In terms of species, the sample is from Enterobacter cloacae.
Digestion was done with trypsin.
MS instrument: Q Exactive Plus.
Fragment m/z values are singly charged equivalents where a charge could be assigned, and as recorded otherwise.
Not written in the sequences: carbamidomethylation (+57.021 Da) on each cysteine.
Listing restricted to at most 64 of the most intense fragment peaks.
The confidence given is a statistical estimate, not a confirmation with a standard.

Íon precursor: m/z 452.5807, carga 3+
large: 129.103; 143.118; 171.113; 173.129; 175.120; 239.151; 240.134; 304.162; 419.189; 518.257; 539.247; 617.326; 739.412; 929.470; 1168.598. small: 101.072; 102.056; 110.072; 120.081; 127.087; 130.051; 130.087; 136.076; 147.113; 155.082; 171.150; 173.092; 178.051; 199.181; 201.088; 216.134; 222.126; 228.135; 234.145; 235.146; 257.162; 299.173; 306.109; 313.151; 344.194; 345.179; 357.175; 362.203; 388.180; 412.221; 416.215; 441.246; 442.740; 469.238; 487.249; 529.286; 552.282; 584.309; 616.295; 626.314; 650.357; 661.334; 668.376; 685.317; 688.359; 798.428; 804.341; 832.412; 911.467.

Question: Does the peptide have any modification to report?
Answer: None to report.

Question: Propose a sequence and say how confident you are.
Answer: AVQKPGSAVVDER
Posterior probability: 99%

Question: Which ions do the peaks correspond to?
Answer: y1 at 175.120, y2 at 304.162, y3 at 419.189, y4 at 518.257, y5 at 617.326, y6 at 688.359, y8 at 832.412, y9 at 929.470, y10²⁺ at 529.286, b2 at 171.113, b3 at 299.173, b7 at 668.376, b8 at 739.412, y9-H2O at 911.467, y11-NH3 at 1168.598, y11-H2O²⁺ at 584.309, b7-H2O at 650.357, a2 at 143.118, internal PG-CO at 127.087, internal PG at 155.082, internal VQ at 228.135, internal QK at 257.162, internal PGSA at 313.151, internal PGSAV at 412.221, Q immonium at 101.072, E immonium at 102.056

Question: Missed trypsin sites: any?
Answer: None.

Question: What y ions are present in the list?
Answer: y1, y2, y3, y4, y5, y6, y8, y9 and y10.